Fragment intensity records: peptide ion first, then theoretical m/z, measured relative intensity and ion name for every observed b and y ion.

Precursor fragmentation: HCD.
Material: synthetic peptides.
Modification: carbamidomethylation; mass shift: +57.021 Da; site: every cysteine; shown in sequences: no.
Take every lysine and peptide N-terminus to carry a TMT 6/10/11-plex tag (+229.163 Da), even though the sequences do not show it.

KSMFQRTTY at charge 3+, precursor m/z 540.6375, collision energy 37
182.08 47 y(1)
283.13 26 y(2)
294.22 30 b(1) 2+
337.73 23 b(2) 2+
403.25 68 b(3) 2+
476.79 100 b(4) 2+
668.34 19 y(5)
805.50 7 b(3)
815.40 46 y(6)
946.45 20 y(7)
952.57 8 b(4)
1033.48 55 y(8)

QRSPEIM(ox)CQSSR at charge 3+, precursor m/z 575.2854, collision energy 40
175.12 79 y(1)
257.67 54 b(2) 2+
262.15 13 y(2)
301.18 28 b(3) 2+
349.18 18 y(3)
358.23 15 b(1)
414.23 100 b(5) 2+
470.77 38 b(6) 2+
477.24 28 y(4)
514.33 5 b(2)
544.29 22 b(7) 2+
624.31 5 b(8) 2+
637.27 62 y(5)
731.85 3 b(10) 2+
775.37 4 b(11) 2+
827.46 23 b(5)
897.39 4 y(7)
940.54 9 b(6)

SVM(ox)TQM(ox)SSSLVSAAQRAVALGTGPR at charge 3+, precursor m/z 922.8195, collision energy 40
175.12 60 y(1)
272.17 15 y(2)
317.20 100 b(1)
329.19 24 y(3)
416.27 64 b(2)
430.24 8 y(4)
487.26 27 y(5)
499.30 45 y(10) 2+
563.31 24 b(3)
598.85 7 y(12) 2+
600.35 40 y(6)
634.37 21 y(13) 2+
664.35 11 b(4)
671.38 43 y(7)
677.88 11 y(14) 2+
727.42 17 y(15) 2+
770.45 31 y(8)
783.96 21 y(16) 2+
792.41 19 b(5)
827.47 37 y(17) 2+
841.49 63 y(9)
870.99 60 y(18) 2+
914.51 57 y(19) 2+
1052.05 13 y(21) 2+
1084.06 8 b(19) 2+
1140.60 11 b(20) 2+
1219.63 19 b(22) 2+

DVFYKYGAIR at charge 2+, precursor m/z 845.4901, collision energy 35
175.12 57 y(1)
288.20 5 y(2)
345.20 100 b(1)
359.24 3 y(3)
444.27 26 b(2)
550.33 3 y(7) 2+
556.33 8 b(5) 2+
579.32 10 y(5)
591.33 19 b(3)
623.86 13 y(8) 2+
637.86 7 b(6) 2+
666.37 14 b(7) 2+
673.40 88 y(9) 2+
701.89 23 b(8) 2+
754.40 10 b(4)
758.43 15 b(9) 2+
936.58 6 y(6)
1099.65 9 y(7)
1111.66 5 b(5)
1246.71 17 y(8)
1274.72 3 b(6)
1331.74 4 b(7)
1345.78 21 y(9)
1402.78 6 b(8)
1515.86 14 b(9)